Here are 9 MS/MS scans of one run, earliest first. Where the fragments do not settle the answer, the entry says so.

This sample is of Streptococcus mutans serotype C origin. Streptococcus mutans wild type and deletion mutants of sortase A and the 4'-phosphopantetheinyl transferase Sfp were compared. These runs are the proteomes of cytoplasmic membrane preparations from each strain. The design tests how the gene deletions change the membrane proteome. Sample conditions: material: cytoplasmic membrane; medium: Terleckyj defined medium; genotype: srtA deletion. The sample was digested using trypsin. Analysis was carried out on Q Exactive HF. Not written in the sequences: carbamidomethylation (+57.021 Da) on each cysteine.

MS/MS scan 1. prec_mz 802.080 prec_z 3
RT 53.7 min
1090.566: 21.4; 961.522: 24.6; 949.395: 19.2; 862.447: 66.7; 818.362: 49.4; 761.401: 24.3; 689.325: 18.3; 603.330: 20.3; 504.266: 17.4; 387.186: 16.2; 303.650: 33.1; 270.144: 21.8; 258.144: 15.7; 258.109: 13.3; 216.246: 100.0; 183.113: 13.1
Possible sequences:
* SSLTQDKQVQAQEVTSAVVEEK | probable
Measured neutral mass: 2403.218 Da
Identified fragments: 504.266 [y4], 603.330 [y5], 761.401 [y7], 862.447 [y8], 961.522 [y9], 1090.566 [y10], 258.144 [y2-18], 387.186 [y3-18], 270.144 [b3-18], 258.109 [internal QE]

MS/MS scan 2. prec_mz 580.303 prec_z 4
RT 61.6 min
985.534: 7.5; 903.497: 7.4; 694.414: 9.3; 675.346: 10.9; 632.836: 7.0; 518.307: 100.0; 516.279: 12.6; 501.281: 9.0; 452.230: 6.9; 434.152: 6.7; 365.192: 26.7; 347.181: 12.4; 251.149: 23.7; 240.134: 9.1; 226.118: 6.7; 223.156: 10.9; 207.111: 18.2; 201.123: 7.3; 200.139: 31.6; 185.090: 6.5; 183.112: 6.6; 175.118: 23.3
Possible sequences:
* NLHLFTDKPSFDEQKPFVR | probable
Organism: Streptococcus mutans
Measured neutral mass: 2317.183 Da
Identified fragments: 175.118 [y1], 518.307 [y4], 903.497 [y7], 675.346 [y11^2+], 365.192 [b3], 501.281 [y4-17], 347.181 [b3-18], 200.139 [a2], 185.090 [internal PS], 223.156 [internal LH-28], 251.149 [internal LH]

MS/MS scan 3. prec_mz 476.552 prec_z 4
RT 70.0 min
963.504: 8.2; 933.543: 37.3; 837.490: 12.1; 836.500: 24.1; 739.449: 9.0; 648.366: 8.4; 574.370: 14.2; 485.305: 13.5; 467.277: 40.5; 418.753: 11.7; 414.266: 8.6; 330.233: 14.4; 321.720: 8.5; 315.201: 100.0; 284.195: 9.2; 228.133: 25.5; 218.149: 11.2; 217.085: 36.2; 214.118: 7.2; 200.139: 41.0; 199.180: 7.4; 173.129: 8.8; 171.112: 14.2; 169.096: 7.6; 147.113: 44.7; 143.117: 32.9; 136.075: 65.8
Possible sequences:
* KKFGLIGLLPPHIQTLK | probable
Organism: Streptococcus mutans
Measured neutral mass: 1902.179 Da
Identified fragments: 147.113 [y1], 739.449 [y6], 836.500 [y7], 418.753 [y7^2+], 933.543 [y8], 467.277 [y8^2+], 574.370 [b5], 284.195 [internal GLI]

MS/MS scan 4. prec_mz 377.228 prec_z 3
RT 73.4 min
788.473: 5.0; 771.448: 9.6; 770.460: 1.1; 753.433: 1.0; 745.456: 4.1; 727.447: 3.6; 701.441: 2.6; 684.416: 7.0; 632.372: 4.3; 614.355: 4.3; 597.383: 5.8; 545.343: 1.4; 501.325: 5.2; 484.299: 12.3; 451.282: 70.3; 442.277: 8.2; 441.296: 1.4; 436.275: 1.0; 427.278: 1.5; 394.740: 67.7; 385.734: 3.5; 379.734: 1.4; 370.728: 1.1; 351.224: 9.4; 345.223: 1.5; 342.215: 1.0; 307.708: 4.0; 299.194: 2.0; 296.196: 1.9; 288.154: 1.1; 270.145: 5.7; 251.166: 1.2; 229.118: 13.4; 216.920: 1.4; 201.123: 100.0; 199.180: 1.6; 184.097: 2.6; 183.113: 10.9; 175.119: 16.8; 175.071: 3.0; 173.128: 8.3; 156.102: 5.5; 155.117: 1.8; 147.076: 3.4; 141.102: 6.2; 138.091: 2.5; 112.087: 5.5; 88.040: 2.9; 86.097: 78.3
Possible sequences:
* DLISSLGLRR | confident
Organism: Streptococcus mutans
Measured neutral mass: 1128.662 Da
Identified fragments: 175.119 [y1], 501.325 [y4], 251.166 [y4^2+], 307.708 [y5^2+], 701.441 [y6], 351.224 [y6^2+], 788.473 [y7], 394.740 [y7^2+], 451.282 [y8^2+], 229.118 [b2], 427.278 [y3-17], 484.299 [y4-17], 597.383 [y5-17], 299.194 [y5-17^2+], 684.416 [y6-17], 342.215 [y6-18^2+], 770.460 [y7-18], 771.448 [y7-17], 385.734 [y7-18^2+], 442.277 [y8-18^2+], 88.040 [a1], 201.123 [a2], 147.076 [internal SS-28], 175.071 [internal SS], 270.145 [internal ISS-18], 288.154 [internal ISS], 86.097 [imm(L/I)], 112.087 [imm(R-17)]

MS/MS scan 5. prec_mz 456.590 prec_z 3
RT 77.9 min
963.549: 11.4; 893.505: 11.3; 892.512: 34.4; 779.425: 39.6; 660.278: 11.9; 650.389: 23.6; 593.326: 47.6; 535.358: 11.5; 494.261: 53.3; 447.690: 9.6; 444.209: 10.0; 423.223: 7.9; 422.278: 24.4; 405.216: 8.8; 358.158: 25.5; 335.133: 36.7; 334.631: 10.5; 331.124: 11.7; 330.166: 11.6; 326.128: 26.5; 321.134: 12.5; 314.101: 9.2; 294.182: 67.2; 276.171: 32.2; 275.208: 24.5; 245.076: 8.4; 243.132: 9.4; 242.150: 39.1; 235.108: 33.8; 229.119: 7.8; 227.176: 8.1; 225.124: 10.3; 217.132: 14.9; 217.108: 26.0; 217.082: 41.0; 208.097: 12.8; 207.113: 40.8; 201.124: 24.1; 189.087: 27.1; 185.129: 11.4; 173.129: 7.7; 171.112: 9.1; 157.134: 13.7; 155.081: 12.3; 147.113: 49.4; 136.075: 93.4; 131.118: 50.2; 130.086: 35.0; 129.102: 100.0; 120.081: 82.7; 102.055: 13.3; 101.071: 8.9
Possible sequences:
* LQYALEDLFKK | confident
Organism: Streptococcus mutans
Measured neutral mass: 1366.748 Da
Identified fragments: 147.113 [y1], 275.208 [y2], 422.278 [y3], 535.358 [y4], 650.389 [y5], 779.425 [y6], 892.512 [y7], 963.549 [y8], 242.150 [b2], 405.216 [b3], 129.102 [y1-18], 130.086 [y1-17], 225.124 [b2-17], 358.158 [internal LED], 101.071 [imm(Q)], 102.055 [imm(E)], 120.081 [imm(F)], 136.075 [imm(Y)]
Probably co-isolated: SEISQDLVAEFK [z=3] - 217.082 [b2], 294.182 [y2], 330.166 [b3], 423.223 [y3], 494.261 [y4], 593.326 [y5]

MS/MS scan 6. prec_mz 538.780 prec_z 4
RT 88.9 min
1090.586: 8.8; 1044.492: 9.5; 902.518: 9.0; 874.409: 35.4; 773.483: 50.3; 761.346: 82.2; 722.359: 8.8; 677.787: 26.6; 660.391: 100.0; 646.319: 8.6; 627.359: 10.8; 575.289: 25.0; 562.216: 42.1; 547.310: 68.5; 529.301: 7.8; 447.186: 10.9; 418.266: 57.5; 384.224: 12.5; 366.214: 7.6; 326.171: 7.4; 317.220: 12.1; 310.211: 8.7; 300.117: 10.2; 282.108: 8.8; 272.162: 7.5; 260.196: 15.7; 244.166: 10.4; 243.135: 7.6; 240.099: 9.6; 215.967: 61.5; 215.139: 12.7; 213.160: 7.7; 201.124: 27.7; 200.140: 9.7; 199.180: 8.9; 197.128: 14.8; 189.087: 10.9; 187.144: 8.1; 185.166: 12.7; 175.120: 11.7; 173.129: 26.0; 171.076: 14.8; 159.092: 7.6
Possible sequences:
* KAPSFDDLSTSTEILETGIK | confident
Organism: Streptococcus mutans
Measured neutral mass: 2151.091 Da
Identified fragments: 260.196 [y2], 317.220 [y3], 418.266 [y4], 547.310 [y5], 660.391 [y6], 773.483 [y7], 902.518 [y8], 1090.586 [y10], 200.140 [b2], 384.224 [b4], 646.319 [b6], 761.346 [b7], 201.124 [y4-17^2+], 529.301 [y5-18], 366.214 [b4-18], 1044.492 [b10-18], 171.076 [internal ST-18], 189.087 [internal ST], 215.139 [internal EI-28], 243.135 [internal EI], 272.162 [internal TGI], 447.186 [internal PSFD], 562.216 [internal PSFDD]

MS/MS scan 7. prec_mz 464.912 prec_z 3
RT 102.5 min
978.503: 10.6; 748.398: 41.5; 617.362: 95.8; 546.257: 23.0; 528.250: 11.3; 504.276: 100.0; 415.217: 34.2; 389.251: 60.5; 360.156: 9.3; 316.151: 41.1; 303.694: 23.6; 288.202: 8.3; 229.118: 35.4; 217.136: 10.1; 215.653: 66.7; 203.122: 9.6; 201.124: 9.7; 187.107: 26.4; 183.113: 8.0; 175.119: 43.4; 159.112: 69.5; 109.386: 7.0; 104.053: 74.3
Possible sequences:
* SVEVMVMLDTLR | confident
Organism: Streptococcus mutans
Measured neutral mass: 1391.714 Da
Identified fragments: 175.119 [y1], 288.202 [y2], 389.251 [y3], 504.276 [y4], 617.362 [y5], 748.398 [y6], 978.503 [y8], 187.107 [b2], 316.151 [b3], 415.217 [b4], 546.257 [b5], 528.250 [b5-18], 159.112 [a2], 201.124 [internal VE-28], 229.118 [internal VE], 360.156 [internal EVM], 104.053 [imm(M)]

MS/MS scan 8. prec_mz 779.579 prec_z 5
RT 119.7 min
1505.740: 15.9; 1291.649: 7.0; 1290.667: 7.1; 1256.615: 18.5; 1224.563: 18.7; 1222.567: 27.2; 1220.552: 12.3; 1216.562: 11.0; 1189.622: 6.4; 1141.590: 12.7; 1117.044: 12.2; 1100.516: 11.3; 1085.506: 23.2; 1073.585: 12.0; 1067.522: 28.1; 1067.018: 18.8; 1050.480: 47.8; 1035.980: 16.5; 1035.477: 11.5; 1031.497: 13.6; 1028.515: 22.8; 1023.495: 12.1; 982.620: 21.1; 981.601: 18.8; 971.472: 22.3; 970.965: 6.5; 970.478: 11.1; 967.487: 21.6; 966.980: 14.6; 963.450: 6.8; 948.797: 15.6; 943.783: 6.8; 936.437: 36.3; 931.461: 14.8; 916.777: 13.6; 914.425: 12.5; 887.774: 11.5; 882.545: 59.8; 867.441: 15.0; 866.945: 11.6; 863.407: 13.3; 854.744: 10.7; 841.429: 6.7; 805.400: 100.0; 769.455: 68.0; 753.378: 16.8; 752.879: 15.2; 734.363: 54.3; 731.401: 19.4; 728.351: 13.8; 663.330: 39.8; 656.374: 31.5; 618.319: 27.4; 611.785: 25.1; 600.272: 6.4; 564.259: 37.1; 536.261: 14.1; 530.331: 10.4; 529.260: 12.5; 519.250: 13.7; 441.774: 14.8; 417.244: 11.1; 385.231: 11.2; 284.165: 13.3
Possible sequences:
* (-17.03)-QLAMHVAAMNPSVLSYKELSEEFIHDELAQMNHK | probable
Organism: Streptococcus mutans
Measured neutral mass: 3892.859 Da
Identified fragments: 529.260 [y4], 728.351 [y6], 841.429 [y7], 970.478 [y8], 1085.506 [y9], 1222.567 [y10], 611.785 [y10^2+], 914.425 [y15^2+], 970.965 [y16^2+], 1035.477 [y17^2+], 1224.563 [y20^2+], 948.797 [y24^3+], 564.259 [b5], 663.330 [b6], 734.363 [b7], 805.400 [b8], 936.437 [b9], 1050.480 [b10], 1216.562 [b12-18], 536.261 [a5], 1035.980 [y17^2+ 13C]
Probably co-isolated: RLGLSEIIVAEAENLTNTDSDVNKIIER [z=4] - 417.244 [y3], 530.331 [y4], 656.374 [b6], 769.455 [b7], 882.545 [b8]

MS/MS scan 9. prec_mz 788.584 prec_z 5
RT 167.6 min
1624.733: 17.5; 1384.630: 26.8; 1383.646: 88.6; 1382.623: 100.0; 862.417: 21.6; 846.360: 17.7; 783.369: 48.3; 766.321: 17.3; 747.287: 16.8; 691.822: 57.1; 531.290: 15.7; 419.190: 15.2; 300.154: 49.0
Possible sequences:
* ETAYNDAVEAAAIDLAVANAEIVELPEEMIHDEVQR | possible
Measured neutral mass: 3937.884 Da
Identified fragments: 531.290 [y4], 783.369 [y6], 1382.623 [y11], 691.822 [y11^2+], 1624.733 [y13], 862.417 [y14^2+], 747.287 [b7-18], 846.360 [b8-18], 300.154 [internal AVE]